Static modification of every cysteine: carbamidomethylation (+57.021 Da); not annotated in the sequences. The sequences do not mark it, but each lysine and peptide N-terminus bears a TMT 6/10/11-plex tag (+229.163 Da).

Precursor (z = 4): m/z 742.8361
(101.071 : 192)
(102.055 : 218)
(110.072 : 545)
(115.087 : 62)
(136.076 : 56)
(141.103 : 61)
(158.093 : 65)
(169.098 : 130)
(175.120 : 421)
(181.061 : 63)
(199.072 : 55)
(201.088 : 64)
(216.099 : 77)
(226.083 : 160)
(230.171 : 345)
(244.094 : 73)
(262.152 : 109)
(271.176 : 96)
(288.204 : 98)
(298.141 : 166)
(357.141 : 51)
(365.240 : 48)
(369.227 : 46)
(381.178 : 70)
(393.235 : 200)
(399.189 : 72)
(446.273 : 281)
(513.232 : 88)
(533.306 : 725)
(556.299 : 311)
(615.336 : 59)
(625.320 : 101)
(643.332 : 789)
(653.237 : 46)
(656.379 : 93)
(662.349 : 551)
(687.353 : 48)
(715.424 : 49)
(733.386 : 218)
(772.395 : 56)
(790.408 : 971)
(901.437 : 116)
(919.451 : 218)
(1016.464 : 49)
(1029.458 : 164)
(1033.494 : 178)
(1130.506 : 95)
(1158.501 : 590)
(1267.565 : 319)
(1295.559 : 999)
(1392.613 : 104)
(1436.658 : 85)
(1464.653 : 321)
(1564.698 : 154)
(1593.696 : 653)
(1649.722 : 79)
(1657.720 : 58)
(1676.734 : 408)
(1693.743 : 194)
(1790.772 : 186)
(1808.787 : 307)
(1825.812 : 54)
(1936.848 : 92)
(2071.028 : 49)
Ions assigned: 175.120 is y1+; 288.204 is y2+; 446.273 is y4+; 533.306 is y5+; 662.349 is y6+; 733.386 is y7+; 790.408 is y8+; 919.451 is y9+; 1033.494 is y10+; 393.235 is b1+; 556.299 is b2+; 643.332 is b3+; 1029.458 is b6+; 1158.501 is b7+; 1295.559 is b8+; 1392.613 is b9+; 1693.743 is b12+; 158.093 is y1-NH3+; 271.176 is y2-NH3+; 772.395 is y8-H2O+; 901.437 is y9-H2O+; 1016.464 is y10-NH3+; 625.320 is b3-H2O+; 1790.772 is b13-NH3+; 365.240 is a1+; 615.336 is a3+; 1130.506 is a7+; 1267.565 is a8+; 141.103 is internal PA-CO; 169.098 is internal PA; 201.088 is internal AE; 216.099 is internal TN; 226.083 is internal NE-H2O; 244.094 is internal NE; 298.141 is internal PAE; 399.189 is internal PAET; 513.232 is internal PAETN; 653.237 is internal PCEEH; 101.071 is imm(Q); 102.055 is imm(E); 110.072 is imm(H); 136.076 is imm(Y); 230.171 is tag ion
Putative peptide: YYSPCEEHPAETNQNEGAESGTIR 99%
Modified residues: only the fixed ones
Monoisotopic mass: 2967.3144 Da
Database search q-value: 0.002
Organism: Homo sapiens

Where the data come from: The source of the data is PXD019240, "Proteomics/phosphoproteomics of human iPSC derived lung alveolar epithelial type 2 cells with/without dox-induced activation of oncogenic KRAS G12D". Organism(s): Homo sapiens. The sample: strain: iPSC line with NKX2-1 GFP and SFTPC tdTomato reporters; material: iPSC-derived alveolar epithelial type 2 cells; genotype: doxycycline-inducible KRAS G12D in AAVS1; extract: whole proteome; tmt mix: doxycycline vs vehicle. Enzyme: trypsin. Mass spectrometer: Q Exactive HF-X. Note that fragments of known charge are reported as if singly charged.